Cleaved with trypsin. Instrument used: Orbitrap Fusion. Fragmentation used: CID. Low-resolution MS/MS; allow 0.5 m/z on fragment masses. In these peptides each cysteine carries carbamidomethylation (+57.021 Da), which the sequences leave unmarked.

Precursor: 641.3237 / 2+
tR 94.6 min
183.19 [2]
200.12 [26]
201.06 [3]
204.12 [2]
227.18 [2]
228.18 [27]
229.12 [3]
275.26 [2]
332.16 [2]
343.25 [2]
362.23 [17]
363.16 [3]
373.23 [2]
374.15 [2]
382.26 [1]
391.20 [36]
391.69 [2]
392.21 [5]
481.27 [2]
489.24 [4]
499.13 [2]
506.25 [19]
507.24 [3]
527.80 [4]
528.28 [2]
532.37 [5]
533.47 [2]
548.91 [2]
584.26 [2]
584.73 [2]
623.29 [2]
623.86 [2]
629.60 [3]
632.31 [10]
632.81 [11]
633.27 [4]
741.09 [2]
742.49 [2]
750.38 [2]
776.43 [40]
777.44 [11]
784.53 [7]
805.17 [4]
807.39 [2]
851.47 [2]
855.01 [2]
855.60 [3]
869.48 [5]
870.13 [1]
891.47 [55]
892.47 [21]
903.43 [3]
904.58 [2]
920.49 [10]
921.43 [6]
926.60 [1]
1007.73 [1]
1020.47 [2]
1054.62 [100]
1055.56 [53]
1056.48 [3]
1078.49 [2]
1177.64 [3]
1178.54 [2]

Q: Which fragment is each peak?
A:
- 204.12: y2
- 362.23: y4
- 532.37: y6
- 776.43: y8
- 891.47: y9
- 1054.62: y10
- 527.80: y10++
- 584.26: y11++
- 228.18: b2
- 391.20: b3
- 506.25: b4
- 750.38: b6
- 807.39: b7
- 920.49: b8
- 1078.49: b10
- 373.23: b3-H2O
- 374.15: b3-NH3
- 489.24: b4-NH3
- 903.43: b8-NH3
- 200.12: a2
- 632.31: prec-H2O++
- 507.24: b4 isotope
- 533.47: y6 isotope
- 777.44: y8 isotope
- 892.47: y9 isotope
- 921.43: b8 isotope
- 1055.56: y10 isotope

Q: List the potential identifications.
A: NLYDPFGLSAGK
P(correct): 99%

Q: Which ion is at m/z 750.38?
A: At m/z 750.38 the ion is b6, which denotes the first 6 residues (NLYDPF), charge 1+.